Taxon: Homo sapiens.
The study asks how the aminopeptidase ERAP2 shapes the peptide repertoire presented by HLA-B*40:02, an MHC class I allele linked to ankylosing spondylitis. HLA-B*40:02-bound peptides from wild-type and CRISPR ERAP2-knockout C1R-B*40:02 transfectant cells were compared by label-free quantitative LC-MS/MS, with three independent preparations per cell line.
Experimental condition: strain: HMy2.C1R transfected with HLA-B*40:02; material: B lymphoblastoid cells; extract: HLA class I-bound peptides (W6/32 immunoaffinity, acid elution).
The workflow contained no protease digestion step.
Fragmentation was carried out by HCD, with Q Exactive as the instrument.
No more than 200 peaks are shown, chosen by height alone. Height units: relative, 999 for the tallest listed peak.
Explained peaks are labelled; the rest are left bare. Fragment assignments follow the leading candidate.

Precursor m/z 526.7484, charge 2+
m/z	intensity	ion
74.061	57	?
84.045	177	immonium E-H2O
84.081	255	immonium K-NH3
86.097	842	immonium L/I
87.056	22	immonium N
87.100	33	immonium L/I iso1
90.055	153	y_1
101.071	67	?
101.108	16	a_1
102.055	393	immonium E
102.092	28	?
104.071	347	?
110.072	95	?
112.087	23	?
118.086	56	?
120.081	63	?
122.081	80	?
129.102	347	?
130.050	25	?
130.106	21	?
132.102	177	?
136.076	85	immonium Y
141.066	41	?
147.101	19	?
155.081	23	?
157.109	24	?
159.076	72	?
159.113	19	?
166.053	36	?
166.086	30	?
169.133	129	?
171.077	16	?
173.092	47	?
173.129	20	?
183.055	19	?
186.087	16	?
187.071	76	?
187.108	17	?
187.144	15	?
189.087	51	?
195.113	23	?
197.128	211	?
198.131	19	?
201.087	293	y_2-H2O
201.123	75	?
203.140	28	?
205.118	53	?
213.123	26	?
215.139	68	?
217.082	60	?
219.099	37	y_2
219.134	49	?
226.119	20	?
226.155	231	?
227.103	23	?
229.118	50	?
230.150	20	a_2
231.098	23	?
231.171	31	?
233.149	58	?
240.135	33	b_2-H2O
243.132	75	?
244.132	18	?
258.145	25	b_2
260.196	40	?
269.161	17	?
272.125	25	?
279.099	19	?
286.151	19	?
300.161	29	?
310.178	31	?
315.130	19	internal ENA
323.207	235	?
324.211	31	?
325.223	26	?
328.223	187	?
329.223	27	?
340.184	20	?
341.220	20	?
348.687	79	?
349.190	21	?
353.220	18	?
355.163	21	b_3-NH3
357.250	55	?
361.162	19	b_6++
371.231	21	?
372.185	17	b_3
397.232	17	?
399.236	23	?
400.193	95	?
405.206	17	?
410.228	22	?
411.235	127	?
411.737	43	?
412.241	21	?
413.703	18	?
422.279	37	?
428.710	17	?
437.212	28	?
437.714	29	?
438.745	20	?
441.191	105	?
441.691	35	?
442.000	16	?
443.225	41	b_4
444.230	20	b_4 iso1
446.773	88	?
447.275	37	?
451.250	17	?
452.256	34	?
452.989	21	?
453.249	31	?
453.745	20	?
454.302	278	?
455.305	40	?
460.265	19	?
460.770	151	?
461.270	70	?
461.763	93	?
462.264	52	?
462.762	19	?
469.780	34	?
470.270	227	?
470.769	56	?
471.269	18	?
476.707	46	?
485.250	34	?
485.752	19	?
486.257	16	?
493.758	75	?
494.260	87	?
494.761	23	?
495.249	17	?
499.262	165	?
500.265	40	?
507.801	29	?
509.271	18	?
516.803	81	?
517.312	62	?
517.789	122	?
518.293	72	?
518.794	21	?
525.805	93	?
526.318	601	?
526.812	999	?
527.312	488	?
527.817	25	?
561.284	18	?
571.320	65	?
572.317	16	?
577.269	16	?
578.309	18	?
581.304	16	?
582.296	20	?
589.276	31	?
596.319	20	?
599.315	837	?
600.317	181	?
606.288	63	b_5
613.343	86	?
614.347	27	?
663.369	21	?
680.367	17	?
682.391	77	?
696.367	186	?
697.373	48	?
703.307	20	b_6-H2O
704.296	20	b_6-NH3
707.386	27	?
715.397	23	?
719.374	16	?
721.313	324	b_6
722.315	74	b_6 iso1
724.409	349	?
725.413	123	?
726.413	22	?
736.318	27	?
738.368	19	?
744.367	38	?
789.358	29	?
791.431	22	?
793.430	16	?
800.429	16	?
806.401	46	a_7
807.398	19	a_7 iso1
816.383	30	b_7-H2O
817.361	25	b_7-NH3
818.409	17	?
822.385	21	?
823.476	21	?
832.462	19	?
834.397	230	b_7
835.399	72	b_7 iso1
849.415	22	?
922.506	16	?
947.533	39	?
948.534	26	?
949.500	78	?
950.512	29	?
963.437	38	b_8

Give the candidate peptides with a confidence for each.
KENAYDLEA
Probability: 0.99

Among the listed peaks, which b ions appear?
b2, b3, b4, b5, b6, b7 and b8.

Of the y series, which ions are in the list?
y1 and y2.

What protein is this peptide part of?
Eukaryotic translation initiation factor 3 subunit K (EIF3K, Q9UBQ5), residues 38 to 46.